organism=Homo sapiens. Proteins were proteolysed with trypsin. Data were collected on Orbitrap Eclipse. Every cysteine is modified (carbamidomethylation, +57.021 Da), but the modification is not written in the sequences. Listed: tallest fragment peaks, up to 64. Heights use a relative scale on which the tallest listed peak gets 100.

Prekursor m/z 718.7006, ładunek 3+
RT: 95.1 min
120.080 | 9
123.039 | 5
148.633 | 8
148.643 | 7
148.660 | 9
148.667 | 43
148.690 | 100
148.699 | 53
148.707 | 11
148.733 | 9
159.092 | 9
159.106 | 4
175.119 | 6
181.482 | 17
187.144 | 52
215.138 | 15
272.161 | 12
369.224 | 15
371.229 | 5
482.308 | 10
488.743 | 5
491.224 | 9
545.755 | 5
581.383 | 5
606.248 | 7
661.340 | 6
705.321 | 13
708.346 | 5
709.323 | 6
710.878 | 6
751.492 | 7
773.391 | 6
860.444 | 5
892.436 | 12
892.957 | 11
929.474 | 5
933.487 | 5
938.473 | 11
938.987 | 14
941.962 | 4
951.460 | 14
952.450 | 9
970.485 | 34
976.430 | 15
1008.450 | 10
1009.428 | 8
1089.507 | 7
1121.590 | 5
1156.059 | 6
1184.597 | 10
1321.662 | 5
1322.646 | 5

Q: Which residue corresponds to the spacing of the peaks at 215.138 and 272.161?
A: For a gap of 57.023, the match is glycine (G), with residue mass 57.021.

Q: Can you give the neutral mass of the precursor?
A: The m/z less the proton mass (1.00728), all multiplied by 3, is 2153.080 Da.

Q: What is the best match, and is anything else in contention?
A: TIGVMTMVHGDNM[Oxidation]GLVLPPR (confident)

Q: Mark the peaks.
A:
- y1, 175.119
- a2, 187.144
- b2, 215.138
- b3, 272.161
- y3, 369.224
- b4, 371.229
- y4, 482.308
- y5, 581.383
- y12^2, 661.340
- y13^2, 710.878
- y7, 751.492
- y16^2, 892.436
- b18^2, 941.962
- b9, 970.485
- y11, 1184.597
- y12, 1321.662

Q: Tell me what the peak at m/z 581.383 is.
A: The m/z 581.383 peak is y5, meaning the last 5 residues (VLPPR), charge 1+.

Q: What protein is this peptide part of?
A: Bifunctional glutamate/proline--tRNA ligase (EPRS1, P07814), residues 1279 to 1298.

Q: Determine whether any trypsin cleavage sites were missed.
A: None.